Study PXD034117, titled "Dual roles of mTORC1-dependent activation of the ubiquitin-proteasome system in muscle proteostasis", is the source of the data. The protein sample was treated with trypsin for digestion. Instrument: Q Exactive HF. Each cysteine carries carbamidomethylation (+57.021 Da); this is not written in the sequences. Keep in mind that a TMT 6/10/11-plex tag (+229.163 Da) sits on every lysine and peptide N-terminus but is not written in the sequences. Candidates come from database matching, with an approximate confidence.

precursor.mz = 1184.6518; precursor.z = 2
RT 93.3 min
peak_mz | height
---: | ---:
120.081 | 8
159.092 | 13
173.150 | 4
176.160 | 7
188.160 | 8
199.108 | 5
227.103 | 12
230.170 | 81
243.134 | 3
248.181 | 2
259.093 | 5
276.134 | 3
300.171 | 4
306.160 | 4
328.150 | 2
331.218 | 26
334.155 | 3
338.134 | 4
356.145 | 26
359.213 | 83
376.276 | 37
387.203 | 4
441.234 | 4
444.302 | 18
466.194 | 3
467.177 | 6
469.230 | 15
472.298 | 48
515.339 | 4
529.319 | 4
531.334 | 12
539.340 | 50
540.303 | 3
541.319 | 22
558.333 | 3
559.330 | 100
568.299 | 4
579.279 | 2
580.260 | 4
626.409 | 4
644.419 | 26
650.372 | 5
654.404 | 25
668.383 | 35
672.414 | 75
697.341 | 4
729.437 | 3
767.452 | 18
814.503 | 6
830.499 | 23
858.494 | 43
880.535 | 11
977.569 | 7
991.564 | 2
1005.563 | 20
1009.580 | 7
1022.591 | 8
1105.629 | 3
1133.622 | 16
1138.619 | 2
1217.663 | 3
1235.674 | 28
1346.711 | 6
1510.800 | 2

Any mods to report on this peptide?
No.

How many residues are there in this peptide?
A total of 15 residues.

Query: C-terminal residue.
Lysine, i.e. K.

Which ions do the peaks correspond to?
120.081,imm. F
159.092,imm. W
199.108,internal PE-CO
227.103,internal PE
230.170,tag ion
243.134,internal EL
259.093,internal EE
276.134,internal FQ
300.171,internal LW
306.160,internal WF-CO
331.218,a(1)
334.155,internal WF
338.134,internal PEE-H2O
356.145,internal PEE
359.213,b(1)
376.276,y(1)
387.203,internal SLW
444.302,a(2)
469.230,internal PEEL
472.298,b(2)
531.334,a(3)
539.340,y(2)
541.319,b(3)-H2O
559.330,b(3)
568.299,internal PEELV
644.419,a(4)
650.372,y(3)-H2O
654.404,b(4)-H2O
668.383,y(3)
672.414,b(4)
697.341,internal PEELVE
767.452,y(4)
830.499,a(5)
858.494,b(5)
880.535,y(5)
977.569,a(6)
991.564,y(6)-H2O
1005.563,b(6)
1009.580,y(6)
1105.629,a(7)
1133.622,b(7)
1138.619,y(7)
1217.663,y(8)-H2O
1235.674,y(8)
1346.711,y(9)-NH3
1510.800,y(10)

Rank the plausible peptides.
EISLWFQPEELVEYK
How sure: confident
Close rivals: none